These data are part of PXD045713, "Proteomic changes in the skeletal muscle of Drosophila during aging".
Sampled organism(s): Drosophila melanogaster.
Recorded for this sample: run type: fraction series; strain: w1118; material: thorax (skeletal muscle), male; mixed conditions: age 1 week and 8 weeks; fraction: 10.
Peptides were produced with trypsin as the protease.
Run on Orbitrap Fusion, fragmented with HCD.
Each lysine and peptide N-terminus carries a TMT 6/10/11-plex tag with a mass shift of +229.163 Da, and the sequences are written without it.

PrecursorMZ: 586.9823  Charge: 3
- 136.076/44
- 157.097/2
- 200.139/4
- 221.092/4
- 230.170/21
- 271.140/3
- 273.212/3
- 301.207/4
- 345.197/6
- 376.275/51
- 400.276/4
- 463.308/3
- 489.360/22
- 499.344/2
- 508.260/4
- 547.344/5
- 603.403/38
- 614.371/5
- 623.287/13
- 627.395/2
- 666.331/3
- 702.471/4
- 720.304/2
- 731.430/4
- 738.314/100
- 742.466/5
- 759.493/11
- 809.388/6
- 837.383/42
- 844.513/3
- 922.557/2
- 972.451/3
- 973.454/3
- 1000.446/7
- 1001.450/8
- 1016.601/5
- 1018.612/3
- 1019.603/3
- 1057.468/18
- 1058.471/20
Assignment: DYDDVYGVNLK
Certainty: 99%
Precursor error: +0.5 ppm | Matched intensity: 89% | Bonds covered: 10 of 10 | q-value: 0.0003 | Neutral mass: 1757.925 Da
Assigned peaks: 738.314 (b4) | 376.275 (y1) | 136.076 (imm Y) | 837.383 (b5) | 603.403 (y3) | 489.360 (y2) | 230.170 (whole tag) | 1058.471 (b7 M+1) | 1057.468 (b7) | 623.287 (b3) | 759.493 (y5) | 1001.450 (b6 M+1) | 1000.446 (b6) | 345.197 (b1) | 809.388 (a5) | 742.466 (y5-NH3) | 221.092 (internal-YG) | 508.260 (b2) | 702.471 (y4) | 271.140 (internal-GVN) | 973.454 (a6 M+1) | 972.451 (a6) | 157.097 (internal-GV) | 922.557 (y6) | 720.304 (b4-H2O)